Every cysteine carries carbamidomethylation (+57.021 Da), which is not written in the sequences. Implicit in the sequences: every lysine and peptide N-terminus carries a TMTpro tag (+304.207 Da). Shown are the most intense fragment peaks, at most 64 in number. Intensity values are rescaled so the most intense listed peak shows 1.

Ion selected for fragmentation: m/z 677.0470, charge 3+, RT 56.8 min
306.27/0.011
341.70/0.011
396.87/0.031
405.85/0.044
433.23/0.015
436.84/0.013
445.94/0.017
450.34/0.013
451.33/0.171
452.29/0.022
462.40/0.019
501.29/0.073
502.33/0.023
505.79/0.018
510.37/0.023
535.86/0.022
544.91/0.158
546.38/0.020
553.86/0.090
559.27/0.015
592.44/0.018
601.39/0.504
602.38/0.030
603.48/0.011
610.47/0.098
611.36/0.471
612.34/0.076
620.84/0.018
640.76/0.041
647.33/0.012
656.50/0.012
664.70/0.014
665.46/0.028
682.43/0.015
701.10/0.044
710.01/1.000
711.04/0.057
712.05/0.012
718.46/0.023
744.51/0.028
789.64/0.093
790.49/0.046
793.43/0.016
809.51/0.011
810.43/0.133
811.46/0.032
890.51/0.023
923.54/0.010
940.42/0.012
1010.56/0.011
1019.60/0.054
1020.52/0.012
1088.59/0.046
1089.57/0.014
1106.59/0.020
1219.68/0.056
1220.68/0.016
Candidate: QIGSVTESIQACK
Match probability: 0.50
Other contenders: QIGSVTESLQACK (prob. 0.50)
Observed mass: 2028.119 Da
Explained peaks for the first candidate: y4(2+) = 405.85; y1 = 451.33; y1 13C = 452.29; b7-18(2+) = 501.29; b7(2+) = 510.37; b8-18(2+) = 544.91; b8(2+) = 553.86; b9-18(2+) = 601.39; b9(2+) = 610.47; y2 = 611.36; y2 13C = 612.34; b11-18(2+) = 701.10; b11(2+) = 710.01; y4 = 810.43; y4 13C = 811.46; b6 = 890.51; y6 = 1010.56; b7 = 1019.60; b7 13C = 1020.52; b8-18 = 1088.59; b8 = 1106.59; b9 = 1219.68; b9 13C = 1220.68

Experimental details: Sample source (organism): Homo sapiens. Conditions of this sample: material: retina (macular punch inferior to fovea); mixed in multiplex: post-mortem interval 12 h and 18 h, 7 donors; fraction: high pH fraction 24% acetonitrile. The protease here was trypsin. Run on Orbitrap Eclipse, fragmented with CID. Fragments were measured at unit resolution, so match them within 0.5 m/z.